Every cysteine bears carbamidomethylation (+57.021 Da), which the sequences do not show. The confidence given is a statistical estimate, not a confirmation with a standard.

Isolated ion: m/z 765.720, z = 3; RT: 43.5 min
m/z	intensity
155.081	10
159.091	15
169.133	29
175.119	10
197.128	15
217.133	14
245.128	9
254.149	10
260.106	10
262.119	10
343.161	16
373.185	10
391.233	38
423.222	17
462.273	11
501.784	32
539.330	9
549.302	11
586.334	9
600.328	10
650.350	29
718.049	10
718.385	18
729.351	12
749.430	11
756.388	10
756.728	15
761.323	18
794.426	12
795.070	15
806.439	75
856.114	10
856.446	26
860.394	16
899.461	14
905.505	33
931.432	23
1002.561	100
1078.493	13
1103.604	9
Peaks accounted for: 391.233 (y3 +PFK) | 462.273 (y4 +A) | 549.302 (y5 +S) | 650.350 (y6 +T) | 806.439 (y8 +GV) | 905.505 (y9 +V) | 1002.561 (y10 +P) | 501.784 (y10++) | 1103.604 (y11 +T) | 718.385 (y14++ +AFN) | 260.106 (b3 +MAG) | 761.323 (b7) | 860.394 (b8 +V) | 931.432 (b9 +A) | 1078.493 (b10 +F) | 600.328 (y12-H2O++) | 155.081 (int(GP)) | 169.133 (int(PV-CO)) | 197.128 (int(PV)) | 217.133 (int(PF-CO)) | 245.128 (int(PF)) | 254.149 (int(PVG)) | 262.119 (int(FN)) | 373.185 (int(PFQ))
Best candidate: MAGPFQEVAFNTPVGVTSAPFK
Posterior probability: 0.99
Next best: none found
Modified residues: none
Elemental formula: C106H159N25O30S
Theoretical neutral mass: 2294.1405 Da
Bonds covered: 13 of 21
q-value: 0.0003
Protein: Peptidyl-prolyl cis-trans isomerase (LOC104233202, A0A1U7X1Z4)
Residues whose order the peaks leave open: M1-G3, P4-E7, G15-V16, P20-K22

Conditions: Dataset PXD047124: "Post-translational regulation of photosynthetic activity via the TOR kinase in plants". Sampled organism(s): Nicotiana benthamiana. Conditions of this sample: material: leaf; treatment: vehicle (DMSO). Cleavage enzyme: trypsin. Acquisition details: instrument Q Exactive, fragmentation HCD.